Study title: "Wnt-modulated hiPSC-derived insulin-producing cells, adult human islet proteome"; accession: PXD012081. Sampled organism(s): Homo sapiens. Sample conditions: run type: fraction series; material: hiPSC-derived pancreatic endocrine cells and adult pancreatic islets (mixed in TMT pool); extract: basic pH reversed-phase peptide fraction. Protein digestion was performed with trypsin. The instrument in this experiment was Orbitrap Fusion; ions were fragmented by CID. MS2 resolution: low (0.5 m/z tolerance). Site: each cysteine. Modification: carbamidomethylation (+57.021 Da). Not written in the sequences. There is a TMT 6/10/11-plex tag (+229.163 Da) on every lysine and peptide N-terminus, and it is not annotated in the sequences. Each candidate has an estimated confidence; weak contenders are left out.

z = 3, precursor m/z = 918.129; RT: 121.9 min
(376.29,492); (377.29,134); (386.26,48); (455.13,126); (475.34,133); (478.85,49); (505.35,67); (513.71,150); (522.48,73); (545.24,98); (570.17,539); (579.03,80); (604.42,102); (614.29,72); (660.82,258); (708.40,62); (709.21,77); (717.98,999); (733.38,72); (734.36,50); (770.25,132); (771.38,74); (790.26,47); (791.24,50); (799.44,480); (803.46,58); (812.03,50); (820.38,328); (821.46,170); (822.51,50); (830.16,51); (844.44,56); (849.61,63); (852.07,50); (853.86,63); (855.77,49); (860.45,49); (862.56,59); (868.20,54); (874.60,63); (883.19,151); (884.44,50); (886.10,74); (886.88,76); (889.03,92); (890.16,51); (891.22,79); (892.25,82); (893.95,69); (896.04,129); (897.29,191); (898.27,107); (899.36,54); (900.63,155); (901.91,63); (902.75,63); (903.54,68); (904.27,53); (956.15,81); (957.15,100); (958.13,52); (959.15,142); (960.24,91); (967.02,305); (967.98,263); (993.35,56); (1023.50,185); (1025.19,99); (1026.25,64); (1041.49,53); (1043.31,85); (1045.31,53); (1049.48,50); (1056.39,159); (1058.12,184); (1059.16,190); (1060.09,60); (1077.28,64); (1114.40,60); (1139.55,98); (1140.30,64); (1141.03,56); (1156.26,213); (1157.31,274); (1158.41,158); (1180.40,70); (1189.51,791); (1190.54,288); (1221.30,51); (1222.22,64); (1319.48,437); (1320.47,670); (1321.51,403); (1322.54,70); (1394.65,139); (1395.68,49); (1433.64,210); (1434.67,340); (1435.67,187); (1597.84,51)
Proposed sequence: ADEPQWSLYPSDSQVSEEVK (confidence 99%)
Modified residues: only the fixed ones; Share of listed intensity explained: 29%; Backbone bonds with an ion: 12 of 19; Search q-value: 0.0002; Protein match: Secretogranin-1 (CHGB, P05060); Observed mass: 2751.365 Da
What each peak is: [(1189.51, "b19^2"), (376.29, "y1"), (1319.48, "b9"), (820.38, "y5"), (967.02, "b15^2"), (1156.26, "b8"), (1433.64, "y11"), (821.46, "y5 13C"), (1056.39, "y16^2"), (377.29, "y1 13C"), (475.34, "y2"), (770.25, "b5"), (604.42, "y3"), (1139.55, "b18^2 or b8-NH3"), (545.24, "b3"), (1043.31, "b7"), (956.15, "b6"), (771.38, "b5 13C"), (733.38, "y4"), (803.46, "y5-NH3")]